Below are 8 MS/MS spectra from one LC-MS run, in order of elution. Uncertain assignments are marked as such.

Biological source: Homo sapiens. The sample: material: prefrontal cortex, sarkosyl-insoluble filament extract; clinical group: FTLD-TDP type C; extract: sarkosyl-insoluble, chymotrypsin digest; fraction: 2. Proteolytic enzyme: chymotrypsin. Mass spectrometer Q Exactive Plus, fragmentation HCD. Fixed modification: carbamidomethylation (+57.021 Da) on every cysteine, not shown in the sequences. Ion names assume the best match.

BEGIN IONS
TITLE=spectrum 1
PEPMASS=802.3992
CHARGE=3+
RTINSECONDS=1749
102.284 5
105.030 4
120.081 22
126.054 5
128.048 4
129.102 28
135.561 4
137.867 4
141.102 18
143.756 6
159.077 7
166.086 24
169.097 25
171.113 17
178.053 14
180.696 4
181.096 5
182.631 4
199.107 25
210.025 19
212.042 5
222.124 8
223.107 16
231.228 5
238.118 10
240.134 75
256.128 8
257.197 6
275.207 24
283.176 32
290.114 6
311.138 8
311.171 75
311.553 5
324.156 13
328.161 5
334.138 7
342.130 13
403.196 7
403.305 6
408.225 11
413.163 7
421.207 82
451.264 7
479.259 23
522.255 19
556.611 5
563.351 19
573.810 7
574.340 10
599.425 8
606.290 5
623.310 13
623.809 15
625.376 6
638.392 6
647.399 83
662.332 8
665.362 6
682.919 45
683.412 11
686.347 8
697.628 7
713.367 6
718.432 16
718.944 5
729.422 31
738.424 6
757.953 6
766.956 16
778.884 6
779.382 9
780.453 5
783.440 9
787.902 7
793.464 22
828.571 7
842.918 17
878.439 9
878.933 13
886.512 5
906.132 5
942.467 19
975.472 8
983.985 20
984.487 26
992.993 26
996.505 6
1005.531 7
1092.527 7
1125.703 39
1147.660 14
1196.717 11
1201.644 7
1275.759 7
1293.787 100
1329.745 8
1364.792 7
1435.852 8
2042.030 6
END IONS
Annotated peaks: 166.086 is y1+ | 223.107 is y2+ | 324.156 is y3+ | 421.207 is y4+ | 522.255 is y5+ | 783.440 is b7+ | 686.347 is b14++ | 778.884 is b16++ | 842.918 is b17++ | 878.439 is b18++ | 942.467 is b19++ | 992.993 is b20++ | 403.196 is y4-H2O+ | 240.134 is b2-NH3+ | 120.081 is b2-H2O++ | 983.985 is b20-H2O++ | 984.487 is b20-NH3++ | 238.118 is int PTG-H2O | 256.128 is int PTG | 328.161 is int AQQ | 779.382 is b16++ isotope | 878.933 is b18++ isotope
Sequence: KQKAAQQAASSSGQGQQAQTPTGF - 90%
Calculated mass: 2404.1731 Da
Precursor error: +1.1 ppm
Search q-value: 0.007

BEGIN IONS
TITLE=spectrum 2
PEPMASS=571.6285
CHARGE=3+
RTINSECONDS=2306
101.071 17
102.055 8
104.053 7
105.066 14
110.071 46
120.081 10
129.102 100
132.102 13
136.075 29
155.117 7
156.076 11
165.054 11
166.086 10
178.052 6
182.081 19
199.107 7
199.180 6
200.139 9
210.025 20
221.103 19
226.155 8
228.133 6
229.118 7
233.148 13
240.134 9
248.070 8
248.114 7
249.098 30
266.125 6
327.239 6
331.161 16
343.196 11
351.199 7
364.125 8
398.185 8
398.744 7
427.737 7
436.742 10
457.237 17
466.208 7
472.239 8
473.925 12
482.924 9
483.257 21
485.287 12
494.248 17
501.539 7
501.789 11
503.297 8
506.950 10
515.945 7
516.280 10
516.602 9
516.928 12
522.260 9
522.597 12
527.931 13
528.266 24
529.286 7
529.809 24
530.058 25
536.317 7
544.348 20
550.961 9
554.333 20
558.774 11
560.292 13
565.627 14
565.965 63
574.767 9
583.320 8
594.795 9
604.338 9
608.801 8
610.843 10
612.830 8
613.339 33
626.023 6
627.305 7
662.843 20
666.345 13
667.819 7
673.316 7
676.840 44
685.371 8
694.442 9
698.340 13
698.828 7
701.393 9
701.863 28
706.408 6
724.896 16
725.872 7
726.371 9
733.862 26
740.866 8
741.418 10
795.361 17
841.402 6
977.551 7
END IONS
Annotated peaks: 132.102 is y1+ | 233.148 is y2+ | 841.402 is y7+ | 485.287 is b4+ | 613.339 is b5+ | 436.742 is b7++ | 558.774 is b9++ | 676.840 is b11++ | 740.866 is b12++ | 343.196 is y3-H2O+ | 726.371 is y12-H2O++ | 427.737 is b7-H2O++ | 565.627 is p-H2O+++ | 101.071 is imm. Q | 102.055 is imm. E | 104.053 is imm. M | 110.071 is imm. H
Sequence: SRQLQKMEDVHQTL - 95%
Calculated mass: 1711.8676 Da
Precursor error: -2.3 ppm
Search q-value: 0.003

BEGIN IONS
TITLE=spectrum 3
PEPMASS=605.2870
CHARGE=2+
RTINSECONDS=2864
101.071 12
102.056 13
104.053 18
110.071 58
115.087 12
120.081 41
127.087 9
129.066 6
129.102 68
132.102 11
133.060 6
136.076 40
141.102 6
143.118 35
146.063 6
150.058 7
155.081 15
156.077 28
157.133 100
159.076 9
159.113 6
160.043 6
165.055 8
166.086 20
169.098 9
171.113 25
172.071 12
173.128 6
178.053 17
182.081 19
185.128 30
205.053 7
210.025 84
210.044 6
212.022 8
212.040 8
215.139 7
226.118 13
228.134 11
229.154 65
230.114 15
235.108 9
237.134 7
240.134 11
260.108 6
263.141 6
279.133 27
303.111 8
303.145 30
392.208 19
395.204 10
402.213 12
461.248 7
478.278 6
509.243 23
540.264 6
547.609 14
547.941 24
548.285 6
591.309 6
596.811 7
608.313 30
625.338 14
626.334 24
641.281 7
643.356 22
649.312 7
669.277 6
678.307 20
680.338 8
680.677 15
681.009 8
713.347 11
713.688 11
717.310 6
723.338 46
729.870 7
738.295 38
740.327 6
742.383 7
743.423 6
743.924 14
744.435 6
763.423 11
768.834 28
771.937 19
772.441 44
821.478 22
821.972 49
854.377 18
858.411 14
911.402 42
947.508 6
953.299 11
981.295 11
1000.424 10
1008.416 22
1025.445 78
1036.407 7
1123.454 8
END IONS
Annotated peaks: 182.081 is y1+ | 395.204 is y3+ | 509.243 is y4+ | 608.313 is y5+ | 723.338 is y6+ | 854.377 is y7+ | 911.402 is y8+ | 1025.445 is y9+ | 185.128 is b2+ | 1008.416 is y9-NH3+ | 157.133 is a2+ | 303.111 is int NGM | 104.053 is imm. M | 136.076 is imm. Y
Sequence: AINGMDVNGRY - 99%
Calculated mass: 1208.5608 Da
Precursor error: -1.1 ppm
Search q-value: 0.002

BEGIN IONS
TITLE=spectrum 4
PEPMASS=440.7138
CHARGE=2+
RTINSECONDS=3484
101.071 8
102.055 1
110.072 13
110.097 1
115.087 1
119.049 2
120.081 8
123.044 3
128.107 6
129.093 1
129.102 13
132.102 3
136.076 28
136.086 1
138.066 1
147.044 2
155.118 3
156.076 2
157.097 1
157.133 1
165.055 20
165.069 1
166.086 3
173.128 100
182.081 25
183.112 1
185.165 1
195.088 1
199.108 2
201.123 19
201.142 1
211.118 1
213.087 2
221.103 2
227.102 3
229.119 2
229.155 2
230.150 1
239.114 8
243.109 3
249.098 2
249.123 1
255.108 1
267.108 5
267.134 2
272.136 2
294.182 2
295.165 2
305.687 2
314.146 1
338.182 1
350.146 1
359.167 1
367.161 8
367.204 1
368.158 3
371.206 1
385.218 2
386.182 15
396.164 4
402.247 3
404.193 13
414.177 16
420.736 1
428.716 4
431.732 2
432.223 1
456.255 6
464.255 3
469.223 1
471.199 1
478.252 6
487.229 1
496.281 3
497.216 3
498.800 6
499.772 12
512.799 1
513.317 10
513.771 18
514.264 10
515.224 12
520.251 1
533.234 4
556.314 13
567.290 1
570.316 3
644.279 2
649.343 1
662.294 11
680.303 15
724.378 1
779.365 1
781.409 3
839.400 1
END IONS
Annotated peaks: 166.086 is y1+ | 267.134 is y2+ | 404.193 is y3+ | 533.234 is y4+ | 680.303 is y5+ | 779.365 is y6+ | 201.123 is b2+ | 249.123 is y2-H2O+ | 386.182 is y3-H2O+ | 515.224 is y4-H2O+ | 662.294 is y5-H2O+ | 183.112 is b2-H2O+ | 173.128 is a2+ | 350.146 is int EHT-H2O | 368.158 is int EHT | 396.164 is int FEH-H2O | 414.177 is int FEH | 102.055 is imm. E | 110.072 is imm. H | 120.081 is imm. F
Sequence: TVFEHTF - 98%
Calculated mass: 879.4127 Da
Precursor error: +0.4 ppm
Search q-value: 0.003

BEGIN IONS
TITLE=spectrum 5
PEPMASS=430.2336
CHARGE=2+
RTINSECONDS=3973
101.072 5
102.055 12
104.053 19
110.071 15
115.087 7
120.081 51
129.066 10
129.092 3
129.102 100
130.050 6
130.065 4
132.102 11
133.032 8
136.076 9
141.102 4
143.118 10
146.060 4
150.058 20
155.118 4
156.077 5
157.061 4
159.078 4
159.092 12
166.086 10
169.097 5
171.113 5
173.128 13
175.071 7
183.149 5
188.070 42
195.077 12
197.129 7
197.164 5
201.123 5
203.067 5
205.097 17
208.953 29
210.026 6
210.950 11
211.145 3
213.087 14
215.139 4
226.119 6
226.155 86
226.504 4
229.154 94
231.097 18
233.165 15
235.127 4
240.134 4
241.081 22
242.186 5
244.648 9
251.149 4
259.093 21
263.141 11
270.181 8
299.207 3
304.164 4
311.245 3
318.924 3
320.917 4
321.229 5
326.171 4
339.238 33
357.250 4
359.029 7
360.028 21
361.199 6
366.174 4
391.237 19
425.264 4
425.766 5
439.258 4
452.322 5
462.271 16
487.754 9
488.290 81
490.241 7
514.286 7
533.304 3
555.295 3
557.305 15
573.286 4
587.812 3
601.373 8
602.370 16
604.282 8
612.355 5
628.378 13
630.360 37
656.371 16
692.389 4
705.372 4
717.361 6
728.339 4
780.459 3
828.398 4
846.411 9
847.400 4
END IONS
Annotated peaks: 150.058 is y1+ | 263.141 is y2+ | 391.237 is y3+ | 488.290 is y4+ | 244.648 is y4++ | 601.373 is y5+ | 259.093 is b2+ | 241.081 is b2-H2O+ | 692.389 is b6-H2O+ | 102.055 is a1+ | 231.097 is a2+ | 104.053 is imm. M
Sequence: EEIPKLM - 80%

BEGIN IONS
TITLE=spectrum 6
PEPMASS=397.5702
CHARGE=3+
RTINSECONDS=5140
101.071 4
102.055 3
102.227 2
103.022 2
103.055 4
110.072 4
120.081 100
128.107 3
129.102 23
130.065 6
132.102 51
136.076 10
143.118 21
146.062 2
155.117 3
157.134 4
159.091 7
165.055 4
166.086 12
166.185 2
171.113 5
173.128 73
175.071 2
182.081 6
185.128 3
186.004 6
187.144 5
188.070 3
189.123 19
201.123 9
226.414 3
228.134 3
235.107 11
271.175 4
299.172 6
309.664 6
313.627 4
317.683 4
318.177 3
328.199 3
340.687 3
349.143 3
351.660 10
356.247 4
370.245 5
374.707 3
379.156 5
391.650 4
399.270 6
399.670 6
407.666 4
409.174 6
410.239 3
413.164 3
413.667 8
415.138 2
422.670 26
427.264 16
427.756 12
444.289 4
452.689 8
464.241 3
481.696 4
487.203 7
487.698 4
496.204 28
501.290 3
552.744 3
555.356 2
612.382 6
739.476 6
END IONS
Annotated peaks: -
Sequence: no peptide assigned

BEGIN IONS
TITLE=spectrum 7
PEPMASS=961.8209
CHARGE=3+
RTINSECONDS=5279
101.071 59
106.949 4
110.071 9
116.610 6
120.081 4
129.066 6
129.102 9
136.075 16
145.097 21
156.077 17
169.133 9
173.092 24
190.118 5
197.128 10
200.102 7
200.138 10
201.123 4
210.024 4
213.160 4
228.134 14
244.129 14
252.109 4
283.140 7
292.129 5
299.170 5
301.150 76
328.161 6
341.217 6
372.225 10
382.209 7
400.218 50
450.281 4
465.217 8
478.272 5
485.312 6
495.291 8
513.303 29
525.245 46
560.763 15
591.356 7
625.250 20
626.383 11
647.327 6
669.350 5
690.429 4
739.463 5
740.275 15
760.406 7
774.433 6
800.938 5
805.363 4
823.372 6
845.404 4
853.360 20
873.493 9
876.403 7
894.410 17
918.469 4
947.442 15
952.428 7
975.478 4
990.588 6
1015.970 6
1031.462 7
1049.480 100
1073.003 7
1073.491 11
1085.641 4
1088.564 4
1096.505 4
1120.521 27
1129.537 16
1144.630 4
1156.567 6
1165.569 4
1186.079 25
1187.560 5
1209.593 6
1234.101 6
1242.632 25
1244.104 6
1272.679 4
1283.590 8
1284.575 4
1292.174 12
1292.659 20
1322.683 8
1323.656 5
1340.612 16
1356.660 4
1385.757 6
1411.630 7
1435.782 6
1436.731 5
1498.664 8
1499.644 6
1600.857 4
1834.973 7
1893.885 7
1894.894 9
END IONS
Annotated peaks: -
Sequence: none found

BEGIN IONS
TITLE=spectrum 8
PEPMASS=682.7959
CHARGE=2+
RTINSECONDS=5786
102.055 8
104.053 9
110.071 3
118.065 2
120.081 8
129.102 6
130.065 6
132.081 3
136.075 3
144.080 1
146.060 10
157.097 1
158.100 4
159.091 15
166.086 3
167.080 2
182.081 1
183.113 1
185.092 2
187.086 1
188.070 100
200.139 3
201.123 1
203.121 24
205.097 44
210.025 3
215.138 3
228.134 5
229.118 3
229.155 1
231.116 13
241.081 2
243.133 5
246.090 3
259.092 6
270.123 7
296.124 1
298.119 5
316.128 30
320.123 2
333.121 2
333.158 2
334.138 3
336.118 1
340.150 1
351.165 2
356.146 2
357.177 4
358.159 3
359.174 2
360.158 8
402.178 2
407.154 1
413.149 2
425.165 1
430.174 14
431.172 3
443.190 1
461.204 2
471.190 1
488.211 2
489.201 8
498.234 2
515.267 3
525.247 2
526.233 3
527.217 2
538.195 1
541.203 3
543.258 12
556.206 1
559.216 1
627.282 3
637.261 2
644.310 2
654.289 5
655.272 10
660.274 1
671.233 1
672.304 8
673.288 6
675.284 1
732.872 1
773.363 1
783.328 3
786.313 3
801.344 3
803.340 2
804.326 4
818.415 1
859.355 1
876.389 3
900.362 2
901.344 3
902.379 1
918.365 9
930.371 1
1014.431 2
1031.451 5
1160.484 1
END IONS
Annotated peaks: 205.097 is y1+ | 334.138 is y2+ | 876.389 is y7+ | 231.116 is b2+ | 360.158 is b3+ | 489.201 is b4+ | 673.288 is b6+ | 804.326 is b7+ | 918.365 is b8+ | 1031.451 is b9+ | 1160.484 is b10+ | 187.086 is y1-H2O+ | 316.128 is y2-H2O+ | 543.258 is y4-H2O+ | 675.284 is y5-NH3+ | 859.355 is y7-NH3+ | 471.190 is b4-H2O+ | 655.272 is b6-H2O+ | 786.313 is b7-H2O+ | 900.362 is b8-H2O+ | 901.344 is b8-NH3+ | 1014.431 is b9-NH3+ | 203.121 is a2+ | 461.204 is a4+ | 157.097 is int PS-CO | 167.080 is int PS-H2O | 185.092 is int PS | 200.139 is int NL-CO | 201.123 is int VE-CO | 215.138 is int LE-CO | 228.134 is int NL | 229.118 is int VE | 241.081 is int EE-H2O | 243.133 is int LE | 246.090 is int MN | 259.092 is int EE | 333.121 is int SMN | 340.150 is int VEE-H2O | 356.146 is int EEP | 357.177 is int NLE | 358.159 is int VEE | 359.174 is int MNL | 430.174 is int PSMN | 672.304 is int PSMNLE | 102.055 is imm. E | 104.053 is imm. M | 159.091 is imm. W
Sequence: MVEEPSMNLEW - 99%
Calculated mass: 1363.5788 Da
Precursor error: -1.2 ppm
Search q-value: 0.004